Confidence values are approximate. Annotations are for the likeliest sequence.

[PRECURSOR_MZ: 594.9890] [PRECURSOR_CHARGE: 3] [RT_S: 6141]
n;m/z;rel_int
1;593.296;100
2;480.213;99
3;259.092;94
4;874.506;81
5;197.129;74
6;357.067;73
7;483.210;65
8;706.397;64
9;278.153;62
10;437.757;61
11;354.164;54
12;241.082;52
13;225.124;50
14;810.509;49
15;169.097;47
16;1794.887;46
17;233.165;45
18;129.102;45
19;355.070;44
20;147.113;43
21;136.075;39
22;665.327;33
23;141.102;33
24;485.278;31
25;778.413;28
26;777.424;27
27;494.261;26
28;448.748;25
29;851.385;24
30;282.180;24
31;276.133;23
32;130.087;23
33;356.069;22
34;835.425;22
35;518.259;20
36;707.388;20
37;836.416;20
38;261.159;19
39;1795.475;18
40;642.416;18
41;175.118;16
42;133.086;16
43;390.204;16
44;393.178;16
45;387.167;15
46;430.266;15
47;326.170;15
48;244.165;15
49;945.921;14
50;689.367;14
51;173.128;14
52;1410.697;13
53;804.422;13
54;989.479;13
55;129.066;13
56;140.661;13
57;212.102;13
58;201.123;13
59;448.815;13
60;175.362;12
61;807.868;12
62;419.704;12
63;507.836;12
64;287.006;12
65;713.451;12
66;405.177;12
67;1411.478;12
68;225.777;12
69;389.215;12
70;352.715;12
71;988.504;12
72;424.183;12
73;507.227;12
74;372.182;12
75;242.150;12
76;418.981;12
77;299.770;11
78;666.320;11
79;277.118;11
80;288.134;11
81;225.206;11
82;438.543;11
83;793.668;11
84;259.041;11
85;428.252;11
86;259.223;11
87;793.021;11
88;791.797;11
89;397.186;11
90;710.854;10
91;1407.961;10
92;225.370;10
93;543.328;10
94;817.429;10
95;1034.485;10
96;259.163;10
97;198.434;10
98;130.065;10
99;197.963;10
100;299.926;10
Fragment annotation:
* 129.102 = y1-H2O
* 130.087 = y1-NH3
* 147.113 = y1
* 233.165 = a2
* 261.159 = b2
* 390.204 = b3
* 430.266 = y4-CH4SO
* 437.757 = y8(2+)
* 494.261 = y4
* 642.416 = y6-CH4SO
* 665.327 = b5
* 713.451 = y7-CH4SO
* 778.413 = b6
* 810.509 = y8-CH4SO
* 835.425 = y14(2+)
* 874.506 = y8
* 988.504 = b8-H2O
* 989.479 = b8-NH3
Match: IFEFQLMPALVSM(+15.99)LK (99%)
Monoisotopic mass: 1781.9460 Da; Error: -0.5 ppm; Measured neutral mass: 1781.945 Da; Order taken from the database: F4-Q5, P8-V11, S12-L14

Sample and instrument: Sample organism: Homo sapiens. Enzymatic digestion was performed using trypsin. The spectra come from Q Exactive HF-X, and fragmentation was by HCD.